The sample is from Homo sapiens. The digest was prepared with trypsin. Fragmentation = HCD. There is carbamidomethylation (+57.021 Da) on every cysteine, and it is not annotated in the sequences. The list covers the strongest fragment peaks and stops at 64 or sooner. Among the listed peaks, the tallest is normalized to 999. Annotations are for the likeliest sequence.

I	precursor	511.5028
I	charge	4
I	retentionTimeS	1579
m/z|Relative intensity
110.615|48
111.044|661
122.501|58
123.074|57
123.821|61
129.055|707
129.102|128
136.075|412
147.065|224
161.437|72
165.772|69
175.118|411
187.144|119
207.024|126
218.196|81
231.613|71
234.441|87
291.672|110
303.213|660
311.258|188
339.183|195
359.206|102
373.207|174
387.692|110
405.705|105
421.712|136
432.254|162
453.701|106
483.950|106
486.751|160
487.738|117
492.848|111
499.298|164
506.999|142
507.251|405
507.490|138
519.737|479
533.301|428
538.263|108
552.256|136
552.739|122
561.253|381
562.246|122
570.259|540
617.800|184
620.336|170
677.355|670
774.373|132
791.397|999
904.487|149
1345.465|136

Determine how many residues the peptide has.
Residues: 17.

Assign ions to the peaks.
mz,ion
175.118,y1 +R
303.213,y2 +K
432.254,y3 +E
533.301,y4 +T
620.336,y5 +S
677.355,y6 +G
339.183,y6++
791.397,y7 +N
904.487,y8 +L
617.800,y11++ +NDT
499.298,b4
519.737,b8++
570.259,b9++ +T
774.373,y7-NH3
387.692,y7-NH3++
561.253,b9-H2O++
506.999,precursor-H2O++++
507.251,precursor-NH3++++
136.075,Imm-Y

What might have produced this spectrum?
{"VRKDM[Oxidation]YNDTLNGSTEKR": "very high, 99%"}